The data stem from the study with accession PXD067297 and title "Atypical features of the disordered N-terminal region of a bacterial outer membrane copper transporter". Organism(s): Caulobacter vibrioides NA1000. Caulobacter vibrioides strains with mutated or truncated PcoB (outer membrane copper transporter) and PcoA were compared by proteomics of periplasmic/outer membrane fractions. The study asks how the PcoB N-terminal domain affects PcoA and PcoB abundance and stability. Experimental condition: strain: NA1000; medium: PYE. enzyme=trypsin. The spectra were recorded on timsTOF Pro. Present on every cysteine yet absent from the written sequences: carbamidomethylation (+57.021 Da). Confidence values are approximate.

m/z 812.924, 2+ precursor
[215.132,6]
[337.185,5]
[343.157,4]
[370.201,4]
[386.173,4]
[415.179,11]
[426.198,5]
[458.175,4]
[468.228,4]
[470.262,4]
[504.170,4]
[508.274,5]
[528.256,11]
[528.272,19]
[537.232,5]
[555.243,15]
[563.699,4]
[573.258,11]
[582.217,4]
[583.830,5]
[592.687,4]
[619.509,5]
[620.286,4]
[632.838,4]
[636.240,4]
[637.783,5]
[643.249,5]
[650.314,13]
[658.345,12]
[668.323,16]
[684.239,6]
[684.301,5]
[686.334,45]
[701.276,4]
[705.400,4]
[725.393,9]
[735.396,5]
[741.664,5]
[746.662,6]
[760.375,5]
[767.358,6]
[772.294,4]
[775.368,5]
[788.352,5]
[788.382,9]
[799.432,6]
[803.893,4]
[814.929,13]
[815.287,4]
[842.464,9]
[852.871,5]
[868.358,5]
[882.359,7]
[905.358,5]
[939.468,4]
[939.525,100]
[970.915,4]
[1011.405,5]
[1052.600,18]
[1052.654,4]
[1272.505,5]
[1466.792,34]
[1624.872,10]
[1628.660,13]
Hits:
1) SAPSTEIPPSIEIAGR [probable, 90%]
Mods: none | Molecular formula: C70H117N19O25 | Monoisotopic mass: 1623.8468 Da | Intensity explained: 52% | Backbone bonds with an ion: 5 of 15 | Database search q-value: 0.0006 | Precursor neutral mass: 1623.833 Da | Residues the ladder does not order: S1-A2, P3-S4, T5-E6, P9-R16
Ions assigned:
842.464 → y(8)
939.525 → y(9)
470.262 → y(9)++
1052.600 → y(10)
1466.792 → y(14)
343.157 → b(4)
573.258 → b(6)
686.334 → b(7)
528.272 → y(5)-NH3
632.838 → y(12)-H2O++
725.393 → y(14)-NH3++
426.198 → b(5)-H2O
555.243 → b(6)-H2O
668.323 → b(7)-H2O
415.179 → PSTE internal